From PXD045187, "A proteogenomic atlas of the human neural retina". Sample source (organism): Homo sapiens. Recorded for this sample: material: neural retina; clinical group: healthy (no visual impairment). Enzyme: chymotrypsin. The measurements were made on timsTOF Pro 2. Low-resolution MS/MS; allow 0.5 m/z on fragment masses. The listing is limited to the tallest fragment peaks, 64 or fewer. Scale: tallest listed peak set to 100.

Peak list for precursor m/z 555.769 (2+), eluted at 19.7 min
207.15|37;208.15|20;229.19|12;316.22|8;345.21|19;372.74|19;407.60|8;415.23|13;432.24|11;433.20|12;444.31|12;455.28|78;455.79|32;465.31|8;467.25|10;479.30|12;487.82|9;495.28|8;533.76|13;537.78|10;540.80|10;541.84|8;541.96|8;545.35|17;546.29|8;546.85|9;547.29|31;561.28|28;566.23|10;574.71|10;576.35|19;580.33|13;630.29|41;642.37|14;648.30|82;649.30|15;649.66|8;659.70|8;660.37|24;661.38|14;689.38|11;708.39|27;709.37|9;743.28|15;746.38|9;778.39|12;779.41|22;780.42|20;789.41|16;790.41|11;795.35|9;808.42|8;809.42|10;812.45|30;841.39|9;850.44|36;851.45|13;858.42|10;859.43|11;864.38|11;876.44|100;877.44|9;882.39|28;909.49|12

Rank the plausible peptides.
SFSEDTKSPL
Probability correct: 0.99

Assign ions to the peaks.
876.44 [y8]; 207.15 [a2]; 882.39 [b8]; 660.37 [y6]; 545.35 [y5]; 789.41 [y7]; 661.38 [y6 13C]; 642.37 [y6-18]; 229.19 [y2]; 444.31 [y4]; 433.20 [b4-18]; 864.38 [b8-18]; 859.43 [y8-17]; 858.42 [y8-18]; 566.23 [b5]; 795.35 [b7]; 877.44 [y8 13C]; 546.85 [precursor-18^2]; 546.29 [y5 13C]; 316.22 [y3]